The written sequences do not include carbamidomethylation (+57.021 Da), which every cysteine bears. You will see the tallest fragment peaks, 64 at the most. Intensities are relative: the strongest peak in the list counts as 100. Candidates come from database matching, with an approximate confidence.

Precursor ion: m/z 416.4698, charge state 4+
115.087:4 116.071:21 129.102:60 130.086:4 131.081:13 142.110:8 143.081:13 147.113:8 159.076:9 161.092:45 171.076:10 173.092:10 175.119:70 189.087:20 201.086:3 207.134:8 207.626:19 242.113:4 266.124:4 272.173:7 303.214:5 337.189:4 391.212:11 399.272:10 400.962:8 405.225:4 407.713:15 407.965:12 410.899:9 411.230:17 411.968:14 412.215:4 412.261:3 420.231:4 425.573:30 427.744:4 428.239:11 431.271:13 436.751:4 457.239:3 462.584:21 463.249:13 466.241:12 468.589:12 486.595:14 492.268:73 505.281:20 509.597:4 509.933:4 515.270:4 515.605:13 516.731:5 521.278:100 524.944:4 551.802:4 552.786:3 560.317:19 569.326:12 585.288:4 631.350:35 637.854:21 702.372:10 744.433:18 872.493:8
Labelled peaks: 175.12 -> y1 +R | 303.21 -> y2 +K | 431.27 -> y3 +Q | 560.32 -> y4 +E | 631.35 -> y5 +A | 744.43 -> y6 +L | 872.49 -> y7 +Q | 436.75 -> y7++ | 505.28 -> y8++ +H | 337.19 -> y8+++ | 569.33 -> y9++ +K | 637.85 -> y10++ +H | 425.57 -> y10+++ | 702.37 -> y11++ +E | 468.59 -> y11+++ | 492.27 -> y12+++ +A | 521.28 -> y13+++ +S | 391.21 -> y13++++ | 189.09 -> b2 +TS | 207.63 -> y3-NH3++ | 427.74 -> y7-H2O++ | 428.24 -> y7-NH3++ | 171.08 -> b2-H2O | 242.11 -> b3-H2O | 161.09 -> a2 | 411.97 -> p-H2O++++ | 412.22 -> p-NH3++++ | 131.08 -> int(SA-CO) | 159.08 -> int(SA) | 173.09 -> int(AE-CO) | 201.09 -> int(AE) | 266.12 -> int(HQ) | 457.24 -> int(AEQK) | 466.24 -> int(AEHK)
Proposed sequence: TSAEHKHQLAEQKR
Certainty: 90%
Chemical formula: C69H115N25O23; From protein: E3 ubiquitin-protein ligase NRDP1 (RNF41, Q9H4P4); Species: Homo sapiens; Measured neutral mass: 1661.850 Da

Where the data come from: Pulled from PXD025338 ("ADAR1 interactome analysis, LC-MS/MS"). The sample was obtained from Homo sapiens. Conditions of this sample: strain: HEK-293T; material: cells. Cleavage enzyme: trypsin. The spectra come from Q Exactive, and fragmentation was by HCD.